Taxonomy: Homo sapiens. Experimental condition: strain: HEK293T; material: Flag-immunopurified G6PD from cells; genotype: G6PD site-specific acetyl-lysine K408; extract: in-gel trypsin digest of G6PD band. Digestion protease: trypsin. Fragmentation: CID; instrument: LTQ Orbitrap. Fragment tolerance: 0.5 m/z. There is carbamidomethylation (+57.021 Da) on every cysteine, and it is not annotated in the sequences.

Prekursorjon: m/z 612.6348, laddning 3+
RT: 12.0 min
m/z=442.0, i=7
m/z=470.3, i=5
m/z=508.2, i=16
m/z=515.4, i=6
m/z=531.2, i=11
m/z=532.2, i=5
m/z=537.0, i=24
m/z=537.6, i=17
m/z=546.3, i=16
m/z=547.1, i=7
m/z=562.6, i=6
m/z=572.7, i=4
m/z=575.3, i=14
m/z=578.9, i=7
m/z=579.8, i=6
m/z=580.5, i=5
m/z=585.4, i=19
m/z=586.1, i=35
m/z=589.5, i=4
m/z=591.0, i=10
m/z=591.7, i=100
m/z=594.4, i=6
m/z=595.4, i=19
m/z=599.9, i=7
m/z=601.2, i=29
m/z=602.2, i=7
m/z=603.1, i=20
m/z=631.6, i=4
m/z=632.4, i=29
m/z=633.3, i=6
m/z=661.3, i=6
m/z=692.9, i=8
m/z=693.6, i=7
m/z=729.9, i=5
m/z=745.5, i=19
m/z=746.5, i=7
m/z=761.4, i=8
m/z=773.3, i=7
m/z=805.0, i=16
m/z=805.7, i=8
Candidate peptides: no reliable match
Observed mass: 1834.883 Da